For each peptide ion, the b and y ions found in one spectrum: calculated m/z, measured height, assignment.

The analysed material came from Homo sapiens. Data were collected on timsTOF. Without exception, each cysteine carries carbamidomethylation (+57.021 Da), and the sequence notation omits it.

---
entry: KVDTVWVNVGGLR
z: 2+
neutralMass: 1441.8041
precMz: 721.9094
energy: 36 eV
mz_array: [228.171, 343.198, 345.224, 402.246, 444.245, 501.314, 543.314, 615.357, 714.426, 729.393, 828.461, 900.505, 942.504, 999.573, 1041.573, 1100.621, 1215.648, 1314.716]
intensity_array: [57, 46, 37, 44, 50, 60, 56, 41, 52, 49, 50, 100, 10, 98, 34, 29, 49, 32]
ann: ["b2", "b3", "y3", "y4", "b4", "y5", "b5", "y6", "y7", "b6", "b7", "y8", "b8", "y9", "b9", "y10", "y11", "y12"]

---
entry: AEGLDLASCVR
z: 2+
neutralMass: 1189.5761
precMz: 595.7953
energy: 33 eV
mz_array: [201.087, 258.108, 434.218, 486.219, 521.250, 592.287, 705.371, 757.373, 820.398, 933.482, 990.504, 1119.546]
intensity_array: [76, 75, 58, 100, 27, 57, 74, 39, 48, 30, 70, 54]
ann: ["b2", "b3", "y3", "b5", "y4", "y5", "y6", "b8", "y7", "y8", "y9", "y10"]

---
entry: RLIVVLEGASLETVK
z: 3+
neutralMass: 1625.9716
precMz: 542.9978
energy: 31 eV
mz_array: [347.229, 383.277, 467.248, 476.271, 482.345, 573.324, 581.413, 589.356, 676.388, 694.497, 747.425, 804.446, 880.561, 933.489]
intensity_array: [16, 8, 39, 55, 100, 40, 71, 62, 58, 89, 28, 31, 23, 51]
ann: ["y3", "b3", "y9^2", "y4", "b4", "y11^2", "b5", "y5", "y6", "b6", "y7", "y8", "b8", "y9"]

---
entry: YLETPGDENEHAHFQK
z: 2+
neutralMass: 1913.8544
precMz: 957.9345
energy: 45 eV
mz_array: [406.197, 507.245, 559.299, 661.319, 1311.571, 1408.624, 1638.714]
intensity_array: [82, 100, 71, 84, 62, 44, 71]
ann: ["b3", "b4", "y4", "b6", "y11", "y12", "y14"]

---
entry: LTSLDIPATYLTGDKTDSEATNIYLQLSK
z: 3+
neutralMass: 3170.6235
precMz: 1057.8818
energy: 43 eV
mz_array: [530.282, 588.372, 643.366, 751.435, 978.562, 1265.140, 1321.682]
intensity_array: [48, 42, 54, 20, 50, 45, 100]
ann: ["b5", "y5", "b6", "y6", "y8", "y23^2", "y24^2"]

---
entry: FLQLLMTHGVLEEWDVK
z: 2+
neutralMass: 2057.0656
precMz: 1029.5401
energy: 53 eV
mz_array: [261.160, 361.208, 389.218, 502.302, 547.287, 615.386, 676.330, 746.427, 805.373, 847.475, 918.457, 1017.525, 1041.555, 1074.547, 1140.623, 1312.653]
intensity_array: [82, 37, 81, 85, 63, 25, 56, 38, 55, 36, 100, 61, 21, 45, 84, 61]
ann: ["b2", "y3", "b3", "b4", "y4", "b5", "y5", "b6", "y6", "b7", "y7", "y8", "b9", "y9", "b10", "y11"]

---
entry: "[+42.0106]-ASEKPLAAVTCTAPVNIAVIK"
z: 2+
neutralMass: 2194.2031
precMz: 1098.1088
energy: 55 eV
mz_array: [260.197, 330.130, 458.225, 543.386, 555.277, 657.429, 668.361, 739.398, 810.436, 853.551, 909.504, 924.588, 1010.552, 1025.635, 1286.714, 1342.667, 1456.819]
intensity_array: [100, 69, 67, 46, 51, 81, 72, 59, 29, 27, 56, 42, 25, 47, 48, 14, 51]
ann: ["y2", "b3", "b4", "y5", "b5", "y6", "b6", "b7", "b8", "y8", "b9", "y9", "b10", "y10", "y12", "b13", "y14"]

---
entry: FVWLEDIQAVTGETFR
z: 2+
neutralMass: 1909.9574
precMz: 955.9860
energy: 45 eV
mz_array: [423.235, 433.223, 552.278, 609.299, 675.350, 710.347, 790.377, 809.415, 880.452, 903.461, 1008.511, 1121.595, 1236.622, 1365.664]
intensity_array: [65, 43, 49, 40, 43, 54, 52, 50, 15, 15, 35, 46, 68, 100]
ann: ["y3", "b3", "y4", "y5", "b5", "y6", "b6", "y7", "y8", "b7", "y9", "y10", "y11", "y12"]

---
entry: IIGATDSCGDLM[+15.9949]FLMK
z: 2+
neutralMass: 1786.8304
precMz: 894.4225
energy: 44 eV
mz_array: [278.153, 284.197, 355.234, 391.237, 456.282, 538.306, 571.309, 685.341, 798.425, 913.452, 970.474, 1130.504, 1217.536, 1332.563]
intensity_array: [64, 31, 88, 41, 33, 9, 100, 55, 28, 58, 58, 40, 68, 34]
ann: ["y2", "b3", "b4", "y3", "b5", "y4", "b6", "y5", "y6", "y7", "y8", "y9", "y10", "y11"]

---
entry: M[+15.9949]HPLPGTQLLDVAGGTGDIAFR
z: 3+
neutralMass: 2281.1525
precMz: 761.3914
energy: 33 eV
mz_array: [285.102, 375.684, 393.224, 439.713, 495.238, 496.255, 552.797, 610.311, 649.313, 659.845, 678.357, 723.874, 779.405, 817.431, 836.426, 878.419, 893.448, 894.468, 964.485, 991.503, 1178.580, 1219.614]
intensity_array: [7, 66, 46, 27, 57, 100, 41, 73, 23, 55, 65, 50, 51, 60, 51, 75, 7, 13, 44, 38, 40, 51]
ann: ["b2", "b7^2", "y3", "b8^2", "b4", "b9^2", "b10^2", "b11^2", "b6", "b12^2", "y6", "b14^2", "y7", "y16^2", "y8", "b8", "y9", "y18^2", "y10", "b9", "y12", "b11"]

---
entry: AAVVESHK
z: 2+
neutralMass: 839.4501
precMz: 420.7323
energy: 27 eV
mz_array: [284.172, 371.204, 500.246, 599.315, 694.352, 698.383, 769.420]
intensity_array: [100, 64, 84, 63, 26, 51, 34]
ann: ["y2", "y3", "y4", "y5", "b7", "y6", "y7"]